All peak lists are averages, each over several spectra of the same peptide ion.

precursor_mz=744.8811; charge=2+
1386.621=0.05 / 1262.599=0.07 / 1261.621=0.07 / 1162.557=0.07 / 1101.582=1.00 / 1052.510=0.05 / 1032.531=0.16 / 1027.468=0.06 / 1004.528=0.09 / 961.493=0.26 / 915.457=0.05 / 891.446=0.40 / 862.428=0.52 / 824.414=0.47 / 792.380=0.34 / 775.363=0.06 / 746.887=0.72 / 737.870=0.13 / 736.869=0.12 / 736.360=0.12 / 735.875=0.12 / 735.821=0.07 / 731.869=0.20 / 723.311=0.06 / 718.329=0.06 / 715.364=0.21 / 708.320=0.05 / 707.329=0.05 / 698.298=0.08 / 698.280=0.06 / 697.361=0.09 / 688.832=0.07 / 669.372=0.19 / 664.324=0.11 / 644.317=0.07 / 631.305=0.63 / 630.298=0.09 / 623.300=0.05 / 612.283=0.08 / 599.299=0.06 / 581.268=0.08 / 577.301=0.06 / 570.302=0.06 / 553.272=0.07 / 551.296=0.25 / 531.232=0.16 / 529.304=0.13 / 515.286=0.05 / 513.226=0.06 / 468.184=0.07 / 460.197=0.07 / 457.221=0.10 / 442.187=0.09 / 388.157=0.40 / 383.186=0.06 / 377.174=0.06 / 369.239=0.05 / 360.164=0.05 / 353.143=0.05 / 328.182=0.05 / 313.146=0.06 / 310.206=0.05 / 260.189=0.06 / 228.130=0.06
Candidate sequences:
  LNC[Carbamidomethyl]PIVQSDMALK, probability 99%
Molecular formula: C63H109N17O20S2
Explained intensity: 48%
Bonds covered: 9 of 12
Residues whose order the peaks leave open: L1-N2, M10-A11, L12-K13
Annotation: y2 (260.189) | y5 (577.301) | y6 (664.324) | y7 (792.380) | y8 (891.446) | y9 (1004.528) | y10 (1101.582) | y10^2+ (551.296) | y11 (1261.621) | y11^2+ (631.305) | b2 (228.130) | b3 (388.157) | b6 (697.361) | b9 (1027.468) | y7-NH3 (775.363) | b4-NH3 (468.184) | b5-NH3 (581.268) | a3 (360.164) | a6 (669.372) | precursor-H2O^2+ (735.875) | precursor-NH3^2+ (736.360) | internal PIV (310.206) | precursor-NH3^2+ iso1 (736.869)

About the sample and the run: Source organism: Zea mays. The fragmentation method was CID.